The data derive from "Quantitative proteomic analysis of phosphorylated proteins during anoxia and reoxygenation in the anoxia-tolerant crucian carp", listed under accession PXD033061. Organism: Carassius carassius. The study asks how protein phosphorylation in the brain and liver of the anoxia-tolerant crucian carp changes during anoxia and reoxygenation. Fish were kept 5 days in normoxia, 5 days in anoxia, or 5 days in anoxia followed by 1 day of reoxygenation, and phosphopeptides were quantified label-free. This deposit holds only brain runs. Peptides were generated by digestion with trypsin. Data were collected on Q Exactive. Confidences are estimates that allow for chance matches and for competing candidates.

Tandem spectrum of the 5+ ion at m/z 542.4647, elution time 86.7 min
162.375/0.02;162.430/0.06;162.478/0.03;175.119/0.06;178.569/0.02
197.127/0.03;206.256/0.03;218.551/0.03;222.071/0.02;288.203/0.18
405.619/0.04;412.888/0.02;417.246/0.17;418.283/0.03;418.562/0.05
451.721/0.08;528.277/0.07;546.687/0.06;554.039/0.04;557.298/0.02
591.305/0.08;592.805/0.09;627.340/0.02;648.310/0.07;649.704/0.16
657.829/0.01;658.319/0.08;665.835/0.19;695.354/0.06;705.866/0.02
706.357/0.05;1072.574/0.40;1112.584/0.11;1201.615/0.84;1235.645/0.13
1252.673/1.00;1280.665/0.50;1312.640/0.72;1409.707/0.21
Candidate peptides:
* KLEMEDRPLS[Phospho]VEEERELQELR 90%
PTMs: phosphorylation on S10; Monoisotopic mass: 2707.2888 Da; Explained intensity: 65%; Bond coverage: 8 of 20; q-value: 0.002; Observed mass: 2707.287 Da; Residues the ladder does not order: K1-R7, P8-L9, S10-V11, E14-Q18
Peak annotations:
175.119,y1
288.203,y2
417.246,y3
451.721,b7++
528.277,y4-NH3
591.305,b10-H3PO4++
592.805,y9-NH3++
665.835,y10++
706.357,y11-H2O++
1072.574,y8
1112.584,b9
1201.615,y9
1280.665,b11-H3PO4
1312.640,y10-H2O
1409.707,b12-H3PO4